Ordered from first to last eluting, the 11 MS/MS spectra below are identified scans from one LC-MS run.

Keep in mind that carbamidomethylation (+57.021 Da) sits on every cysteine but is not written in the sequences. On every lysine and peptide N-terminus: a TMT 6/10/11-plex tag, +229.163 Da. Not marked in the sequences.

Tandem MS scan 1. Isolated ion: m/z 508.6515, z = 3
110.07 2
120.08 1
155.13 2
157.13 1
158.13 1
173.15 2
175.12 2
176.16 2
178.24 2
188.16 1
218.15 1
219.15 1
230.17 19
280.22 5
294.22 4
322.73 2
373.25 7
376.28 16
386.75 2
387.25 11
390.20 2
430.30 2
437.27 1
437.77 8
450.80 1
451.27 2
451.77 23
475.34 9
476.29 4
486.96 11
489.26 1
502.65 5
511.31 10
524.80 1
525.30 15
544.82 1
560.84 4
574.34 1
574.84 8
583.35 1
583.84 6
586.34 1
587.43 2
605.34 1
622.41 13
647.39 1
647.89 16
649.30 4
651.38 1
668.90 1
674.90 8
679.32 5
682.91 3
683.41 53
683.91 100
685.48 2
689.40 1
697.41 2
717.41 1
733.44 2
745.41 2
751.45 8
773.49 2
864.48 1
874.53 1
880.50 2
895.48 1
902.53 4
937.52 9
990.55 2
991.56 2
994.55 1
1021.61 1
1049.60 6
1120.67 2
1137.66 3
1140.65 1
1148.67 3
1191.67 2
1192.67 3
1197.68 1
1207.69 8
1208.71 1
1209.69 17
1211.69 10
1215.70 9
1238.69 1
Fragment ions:
120.08 imm. F
230.17 intact tag
294.22 b1++
322.73 b2++
376.28 y1
387.25 b3++
451.77 b4++
475.34 y2
502.65 prec-H2O+++
525.30 b5++
574.84 b6++
587.43 b1
622.41 y3
733.44 y4-H2O
751.45 y4
773.49 b3
874.53 a4
880.50 y5
902.53 b4
937.52 y6
1021.61 a5
1049.60 b5
1120.67 a6
1148.67 b6
Sequence: KGEEFVK
Match probability: 0.99
Elemental formula: C62[13C]12H121N12[15N]3O18
Share of listed intensity explained: 32%
Bond coverage: 6 of 6
Source protein: Malate dehydrogenase, mitochondrial (MDH2, K0J107)

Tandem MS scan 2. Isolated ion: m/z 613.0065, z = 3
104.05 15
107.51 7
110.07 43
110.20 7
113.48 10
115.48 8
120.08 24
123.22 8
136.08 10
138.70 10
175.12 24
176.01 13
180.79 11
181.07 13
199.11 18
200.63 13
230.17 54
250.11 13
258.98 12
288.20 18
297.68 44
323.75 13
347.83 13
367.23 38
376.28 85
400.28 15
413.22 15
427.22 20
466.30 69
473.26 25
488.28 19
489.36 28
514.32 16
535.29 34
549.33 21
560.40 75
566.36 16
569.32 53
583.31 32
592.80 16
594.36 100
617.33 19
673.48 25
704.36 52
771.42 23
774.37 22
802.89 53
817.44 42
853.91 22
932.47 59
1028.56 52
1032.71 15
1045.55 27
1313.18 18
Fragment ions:
110.07 imm. H
175.12 y1
230.17 intact tag
288.20 y2
297.68 b3++
367.23 b1
427.22 PTLD internal
466.30 b2
488.28 y4
566.36 a3
594.36 b3
617.33 y5
704.36 y6
817.44 y7
932.47 y8
1045.55 y9
Sequence: HVQPTLDLSEAELR
Match probability: 0.99
Elemental formula: C77[13C]4H134N21[15N]O26
Share of listed intensity explained: 43%
Bond coverage: 11 of 13
Source protein: Laminin G domain-containing protein (CSPG4, A0ABI7YH04)

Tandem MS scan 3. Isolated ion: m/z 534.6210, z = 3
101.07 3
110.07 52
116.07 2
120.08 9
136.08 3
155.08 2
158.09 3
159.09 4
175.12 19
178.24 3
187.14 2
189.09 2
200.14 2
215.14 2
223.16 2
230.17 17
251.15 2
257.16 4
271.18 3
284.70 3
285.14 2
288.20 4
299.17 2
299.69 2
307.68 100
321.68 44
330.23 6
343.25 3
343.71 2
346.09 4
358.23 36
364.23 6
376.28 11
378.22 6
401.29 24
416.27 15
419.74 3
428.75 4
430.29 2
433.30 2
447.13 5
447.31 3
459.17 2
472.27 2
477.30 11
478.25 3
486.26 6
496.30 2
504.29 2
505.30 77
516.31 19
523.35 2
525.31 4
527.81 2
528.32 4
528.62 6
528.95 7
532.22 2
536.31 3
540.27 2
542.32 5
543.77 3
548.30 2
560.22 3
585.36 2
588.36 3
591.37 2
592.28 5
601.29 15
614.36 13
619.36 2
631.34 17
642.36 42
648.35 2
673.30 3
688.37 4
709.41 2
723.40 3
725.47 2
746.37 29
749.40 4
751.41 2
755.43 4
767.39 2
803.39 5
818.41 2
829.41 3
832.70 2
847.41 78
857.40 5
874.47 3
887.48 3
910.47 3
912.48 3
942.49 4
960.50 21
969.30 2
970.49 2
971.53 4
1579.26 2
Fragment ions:
101.07 imm. Q
110.07 imm. H
120.08 imm. F
158.09 y1-NH3
175.12 y1
187.14 LT-CO internal
215.14 LT internal
223.16 HL-CO internal
230.17 intact tag
251.15 HL internal
271.18 y2-NH3
285.14 FH internal
288.20 y2
321.68 b3++
330.23 a1
346.09 DDD internal
358.23 b1
378.22 b4++
401.29 y3
419.74 b5-H2O++
428.75 b5++
447.13 TDDD internal
459.17 DDDL internal
477.30 a2
486.26 b6++
505.30 b2
516.31 y4
528.62 prec-H2O+++
528.95 prec-H2O+++ isotope
540.27 y9-H2O++
543.77 b7++
592.28 b8-H2O++
601.29 b8++
614.36 a3
631.34 y5
642.36 b3
746.37 y6
755.43 b4
829.41 y7-H2O
847.41 y7
942.49 y8-H2O
960.50 y8
Sequence: QFHLTDDDLLR
Match probability: 0.99
Elemental formula: C68[13C]4H113N18[15N]O22
Share of listed intensity explained: 69%
Bond coverage: 10 of 10
Source protein: 1,4-alpha-glucan-branching enzyme (GBE1, Q6T308)

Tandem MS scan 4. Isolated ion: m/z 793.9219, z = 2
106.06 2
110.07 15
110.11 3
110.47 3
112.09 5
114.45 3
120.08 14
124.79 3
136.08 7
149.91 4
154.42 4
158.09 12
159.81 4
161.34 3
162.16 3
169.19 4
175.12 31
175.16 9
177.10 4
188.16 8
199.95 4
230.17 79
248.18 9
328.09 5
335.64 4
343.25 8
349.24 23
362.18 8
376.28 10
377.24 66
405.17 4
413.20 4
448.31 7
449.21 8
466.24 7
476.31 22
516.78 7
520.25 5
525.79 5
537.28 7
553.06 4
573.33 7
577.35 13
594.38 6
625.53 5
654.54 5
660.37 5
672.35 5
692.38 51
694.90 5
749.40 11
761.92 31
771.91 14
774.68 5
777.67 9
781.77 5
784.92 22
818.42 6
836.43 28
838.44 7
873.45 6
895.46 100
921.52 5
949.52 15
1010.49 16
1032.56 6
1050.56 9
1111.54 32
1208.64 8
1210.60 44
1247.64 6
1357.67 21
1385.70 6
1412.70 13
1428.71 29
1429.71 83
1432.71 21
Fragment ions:
112.09 imm. R-NH3
120.08 imm. F
158.09 y1-NH3
175.12 y1
230.17 intact tag
349.24 a1
362.18 y3-NH3
377.24 b1
448.31 a2
449.21 y4-NH3
466.24 y4
476.31 b2
520.25 y5-NH3
537.28 y5
577.35 b3
692.38 b4
749.40 b5
784.92 prec-H2O++
818.42 b6-H2O
836.43 b6
838.44 y8
895.46 y9
921.52 a7
949.52 b7
1010.49 y10
1032.56 b8-H2O
1050.56 b8
1111.54 y11
1208.64 b10
1210.60 y12
1247.64 b11-H2O
Sequence: FVTDGSLTASGFR
Match probability: 0.99
Elemental formula: C68[13C]4H112N17[15N]O22
Share of listed intensity explained: 61%
Bond coverage: 11 of 12
Source protein: Cubilin (CUBN, A0ABI7YTC7)

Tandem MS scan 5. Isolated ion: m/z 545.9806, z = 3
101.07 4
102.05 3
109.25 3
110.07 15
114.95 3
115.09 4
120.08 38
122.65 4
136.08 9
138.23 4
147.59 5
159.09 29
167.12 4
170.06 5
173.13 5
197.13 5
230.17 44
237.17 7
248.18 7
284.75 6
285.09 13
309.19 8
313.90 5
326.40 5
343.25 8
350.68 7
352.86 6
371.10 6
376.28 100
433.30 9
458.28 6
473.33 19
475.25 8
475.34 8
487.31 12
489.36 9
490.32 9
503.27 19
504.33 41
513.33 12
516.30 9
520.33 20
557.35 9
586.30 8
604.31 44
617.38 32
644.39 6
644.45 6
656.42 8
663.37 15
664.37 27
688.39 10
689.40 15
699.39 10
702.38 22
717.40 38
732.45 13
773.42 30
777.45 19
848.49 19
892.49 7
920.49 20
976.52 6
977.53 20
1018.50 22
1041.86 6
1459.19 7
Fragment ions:
120.08 imm. F
230.17 intact tag
309.19 y4++
376.28 y1
433.30 y2
475.25 b2
520.33 y3
617.38 y4
702.38 b4
773.42 b5
892.49 a6
920.49 b6
Sequence: NMINAFVPSGK
Match probability: 0.98
Elemental formula: C68[13C]8H124N16[15N]2O19S
Share of listed intensity explained: 35%
Bond coverage: 8 of 10
Source protein: Acid ceramidase (ASAH1, A0ABI7WUS1)
Likely interfering peptide: SADTLWDIQK (3+, m/z 545.64): b3 503.27, y2 504.33, b4 604.31, b5 717.40, y4 732.45, b7 1018.50

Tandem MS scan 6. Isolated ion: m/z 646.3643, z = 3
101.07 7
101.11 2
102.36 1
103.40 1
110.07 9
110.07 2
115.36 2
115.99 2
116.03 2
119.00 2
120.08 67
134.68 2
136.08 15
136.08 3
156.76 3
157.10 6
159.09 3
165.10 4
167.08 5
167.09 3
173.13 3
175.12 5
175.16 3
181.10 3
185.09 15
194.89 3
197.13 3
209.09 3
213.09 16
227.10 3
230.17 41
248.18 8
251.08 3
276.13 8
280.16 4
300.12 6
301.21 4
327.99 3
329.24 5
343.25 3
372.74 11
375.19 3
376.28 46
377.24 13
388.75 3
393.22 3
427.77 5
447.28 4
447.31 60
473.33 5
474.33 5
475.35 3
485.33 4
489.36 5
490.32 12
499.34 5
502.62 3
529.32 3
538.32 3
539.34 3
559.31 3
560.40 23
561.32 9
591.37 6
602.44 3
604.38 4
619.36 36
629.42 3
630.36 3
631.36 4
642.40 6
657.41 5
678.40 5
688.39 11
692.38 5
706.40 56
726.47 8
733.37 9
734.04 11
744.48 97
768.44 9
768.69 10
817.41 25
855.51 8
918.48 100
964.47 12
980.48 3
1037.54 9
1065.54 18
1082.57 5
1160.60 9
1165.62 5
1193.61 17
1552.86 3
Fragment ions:
101.07 imm. Q
120.08 imm. F
157.10 SP-CO internal
167.08 SP-H2O internal
185.09 SP internal
213.09 PD internal
230.17 intact tag
276.13 FQ internal
300.12 SPD internal
372.74 y5++
376.28 y1
377.24 b1
427.77 y6-H2O++
447.31 y2
490.32 b2
559.31 y8-NH3++
560.40 y3
591.37 a3
619.36 b3
629.42 y4-H2O
678.40 a4
688.39 b4-H2O
706.40 b4
726.47 y5-H2O
744.48 y5
855.51 y6-NH3
918.48 b6
1037.54 a7
1065.54 b7
1193.61 b8
Sequence: FLESPDFQPSIAK
Match probability: 0.99
Elemental formula: C85[13C]8H143N17[15N]2O25
Share of listed intensity explained: 71%
Bond coverage: 10 of 12
Source protein: Protein phosphatase 2 regulatory subunit B'alpha (PPP2R5A, A0ABI7W7L7)

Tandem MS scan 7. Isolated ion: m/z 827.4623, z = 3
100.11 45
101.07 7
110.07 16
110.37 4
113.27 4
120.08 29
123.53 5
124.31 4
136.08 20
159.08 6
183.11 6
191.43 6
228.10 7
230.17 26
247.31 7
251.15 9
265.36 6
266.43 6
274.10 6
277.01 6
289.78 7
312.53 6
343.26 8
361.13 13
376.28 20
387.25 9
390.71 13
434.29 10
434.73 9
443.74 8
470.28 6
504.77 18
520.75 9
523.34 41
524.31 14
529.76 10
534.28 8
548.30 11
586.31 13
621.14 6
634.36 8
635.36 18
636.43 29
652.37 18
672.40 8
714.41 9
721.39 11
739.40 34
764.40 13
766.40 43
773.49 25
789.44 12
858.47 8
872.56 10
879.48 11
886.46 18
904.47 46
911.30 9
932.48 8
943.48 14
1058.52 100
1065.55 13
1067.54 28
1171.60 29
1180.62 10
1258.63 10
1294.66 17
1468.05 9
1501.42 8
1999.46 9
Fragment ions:
101.07 imm. Q
110.07 imm. H
120.08 imm. F
136.08 imm. Y
230.17 intact tag
376.28 y1
387.25 y4++
523.34 y2
548.30 b3
636.43 y3
773.49 y4
789.44 b5
886.46 b6-H2O
904.47 b6
1067.54 b7
1180.62 b8
1294.66 b9
Sequence: GFNLQDYLNVTNVHLFK
Match probability: 0.99
Elemental formula: C110[13C]8H180N26[15N]2O30
Share of listed intensity explained: 35%
Bond coverage: 10 of 16
Source protein: Transglutaminase-like domain-containing protein (F13A1, A0ABI7ZQ87)

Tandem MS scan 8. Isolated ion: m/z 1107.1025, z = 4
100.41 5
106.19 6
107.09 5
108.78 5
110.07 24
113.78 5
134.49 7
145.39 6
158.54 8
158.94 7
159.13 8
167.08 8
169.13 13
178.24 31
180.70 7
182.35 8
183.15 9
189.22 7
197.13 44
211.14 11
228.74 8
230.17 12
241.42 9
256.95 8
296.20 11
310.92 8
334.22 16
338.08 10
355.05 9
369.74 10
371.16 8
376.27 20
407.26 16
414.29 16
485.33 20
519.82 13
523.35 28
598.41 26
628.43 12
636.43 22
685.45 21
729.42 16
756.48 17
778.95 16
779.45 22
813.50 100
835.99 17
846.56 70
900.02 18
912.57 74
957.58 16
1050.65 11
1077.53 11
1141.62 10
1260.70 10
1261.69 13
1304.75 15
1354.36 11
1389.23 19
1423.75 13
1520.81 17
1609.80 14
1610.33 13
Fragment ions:
110.07 imm. H
169.13 VP-CO internal
183.15 PI-CO internal
197.13 VP internal
211.14 PI internal
230.17 intact tag
296.20 VPV internal
371.16 PGTD internal
376.27 y1
414.29 b2
485.33 b3
523.35 y2
598.41 b4
636.43 y3
685.45 b5
756.48 b6
813.50 b7
846.56 y5
912.57 b8
1050.65 y7
1389.23 y22++
1609.80 y27++
Sequence: AIAISAGVPVVPGTDAPITSLHEAHEFSNTYGFPIIFK
Match probability: 0.90
Elemental formula: C201[13C]8H320N46[15N]2O57
Share of listed intensity explained: 56%
Bond coverage: 14 of 37
Source protein: pyruvate carboxylase (PC, A0ABI8ASF2)

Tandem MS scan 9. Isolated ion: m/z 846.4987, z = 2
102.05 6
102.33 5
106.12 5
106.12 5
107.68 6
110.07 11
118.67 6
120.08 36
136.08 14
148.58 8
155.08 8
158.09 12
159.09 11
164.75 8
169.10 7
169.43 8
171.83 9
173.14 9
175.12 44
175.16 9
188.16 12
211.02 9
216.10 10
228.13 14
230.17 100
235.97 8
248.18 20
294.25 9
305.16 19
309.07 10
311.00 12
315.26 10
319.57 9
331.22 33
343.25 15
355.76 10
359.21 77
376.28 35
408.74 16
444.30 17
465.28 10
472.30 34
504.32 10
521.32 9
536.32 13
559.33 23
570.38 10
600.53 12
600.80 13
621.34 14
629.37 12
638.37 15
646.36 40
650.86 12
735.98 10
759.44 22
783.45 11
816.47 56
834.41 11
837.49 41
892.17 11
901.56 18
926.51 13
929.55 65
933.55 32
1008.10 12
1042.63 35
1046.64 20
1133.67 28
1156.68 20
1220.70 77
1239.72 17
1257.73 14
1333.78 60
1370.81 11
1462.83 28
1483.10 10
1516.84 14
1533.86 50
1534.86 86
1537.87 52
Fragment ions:
102.05 imm. E
120.08 imm. F
158.09 y1-NH3
175.12 y1
216.10 NT internal
228.13 LN internal
230.17 intact tag
305.16 y2-NH3
331.22 a1
359.21 b1
444.30 a2
472.30 b2
536.32 y4
559.33 b3
646.36 b4
759.44 b5
816.47 b6
837.49 prec-H2O++
901.56 a7
929.55 b7
933.55 y8
1042.63 b8
1046.64 y9
1133.67 y10
1156.68 b9
1220.70 y11
1239.72 b10-H2O
1257.73 b10
1333.78 y12
1370.81 b11
Sequence: ELSSLGLLNTLFR
Match probability: 0.99
Elemental formula: C74[13C]4H131N18[15N]O22
Share of listed intensity explained: 58%
Bond coverage: 12 of 12
Source protein: MYB binding protein 1a (MYBBP1A, A0ABI8AC58)

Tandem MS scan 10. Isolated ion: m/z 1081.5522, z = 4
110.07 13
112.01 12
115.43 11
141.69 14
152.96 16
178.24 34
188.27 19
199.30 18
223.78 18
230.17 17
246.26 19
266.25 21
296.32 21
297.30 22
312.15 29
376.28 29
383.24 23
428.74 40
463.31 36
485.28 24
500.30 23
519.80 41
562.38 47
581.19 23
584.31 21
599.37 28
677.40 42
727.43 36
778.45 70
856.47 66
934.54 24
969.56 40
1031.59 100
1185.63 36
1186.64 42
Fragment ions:
110.07 imm. H
230.17 intact tag
376.28 y1
463.31 y2
500.30 b3
562.38 y3
599.37 b4
677.40 y4
727.43 b5
778.45 y5
856.47 b6
934.54 y7
969.56 b7
1031.59 y8
1185.63 b9
1186.64 b9 isotope
Sequence: VGNVQELSELSEQVLETLHDAMHETLCPGVTDVSK
Match probability: 0.90
Elemental formula: C179[13C]8H306N46[15N]2O64S2
Share of listed intensity explained: 60%
Bond coverage: 13 of 34
Source protein: Collagen type VI alpha 3 chain (COL6A3, A0ABI7X184)

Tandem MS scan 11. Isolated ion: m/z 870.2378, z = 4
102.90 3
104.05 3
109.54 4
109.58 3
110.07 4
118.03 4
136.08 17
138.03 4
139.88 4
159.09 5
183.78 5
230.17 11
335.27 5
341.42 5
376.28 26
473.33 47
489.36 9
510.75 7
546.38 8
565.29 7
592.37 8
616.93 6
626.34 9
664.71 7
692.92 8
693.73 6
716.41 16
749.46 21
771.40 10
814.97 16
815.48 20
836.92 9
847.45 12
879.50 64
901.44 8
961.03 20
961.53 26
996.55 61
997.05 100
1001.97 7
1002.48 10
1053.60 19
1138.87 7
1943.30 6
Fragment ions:
104.05 imm. M
136.08 imm. Y
230.17 intact tag
376.28 y1
473.33 y2
592.37 b7++
692.92 b10++
716.41 y4
749.46 b11++
814.97 b12++
815.48 b12++ isotope
847.45 y5
879.50 b13++
961.03 b14++
961.53 b14++ isotope
996.55 b15++
997.05 b15++ isotope
Sequence: SGEKPLLGGSLMEYAILSAIAAMNEPK
Match probability: 0.90
Elemental formula: C147[13C]12H264N33[15N]3O45S2
Share of listed intensity explained: 73%
Bond coverage: 11 of 26
Source protein: Heterochromatin protein 1-binding protein 3 (HP1BP3, A0ABI8A7Z1)

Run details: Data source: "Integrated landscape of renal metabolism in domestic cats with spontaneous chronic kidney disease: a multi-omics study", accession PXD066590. Sample organism: Felis catus. The sample: material: kidney medulla. Digestion protease: trypsin. Instrument | Orbitrap Fusion Lumos.